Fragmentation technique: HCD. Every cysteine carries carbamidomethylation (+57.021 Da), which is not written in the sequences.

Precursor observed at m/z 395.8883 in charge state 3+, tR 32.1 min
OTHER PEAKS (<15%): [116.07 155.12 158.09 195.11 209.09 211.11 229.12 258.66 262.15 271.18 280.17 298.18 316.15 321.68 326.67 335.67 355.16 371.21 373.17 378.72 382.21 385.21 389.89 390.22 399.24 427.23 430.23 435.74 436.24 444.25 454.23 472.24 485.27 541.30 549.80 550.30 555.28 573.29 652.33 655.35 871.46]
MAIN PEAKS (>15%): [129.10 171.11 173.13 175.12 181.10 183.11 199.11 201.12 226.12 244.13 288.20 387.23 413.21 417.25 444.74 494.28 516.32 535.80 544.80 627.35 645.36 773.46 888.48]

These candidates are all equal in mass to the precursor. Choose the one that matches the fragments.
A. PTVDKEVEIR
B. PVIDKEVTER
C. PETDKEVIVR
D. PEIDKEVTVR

Candidate A.

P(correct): 0.99
Interpreted peaks:
ion	m/z
y1-NH3	158.09
a2	171.11
int(TV-CO)	173.13
y1	175.12
b2-H2O	181.10
int(TV-H2O)	183.11
b2	199.11
int(TV)	201.12
int(EV-H2O)	211.11
int(EV)	229.12
int(DK)	244.13
y4++	258.66
b5-H2O++	262.15
y2-NH3	271.18
b3-H2O	280.17
y2	288.20
b3	298.18
int(TVD)	316.15
b6-H2O++	326.67
b6++	335.67
int(DKE-H2O)	355.16
int(DKE)	373.17
y6-NH3++	378.72
b7++	385.21
y6++	387.23
prec-H2O+++	389.89
y3-H2O	399.24
b4	413.21
y3	417.25
y7-H2O++	435.74
y7-NH3++	436.24
int(TVDK)	444.25
y7++	444.74
int(VDKE)	472.24
y8-H2O++	485.27
y8++	494.28
y4	516.32
y9-H2O++	535.80
b5	541.30
y9++	544.80
y5-H2O	627.35
y5	645.36
b6-H2O	652.33
y6	773.46
y7-NH3	871.46
y7	888.48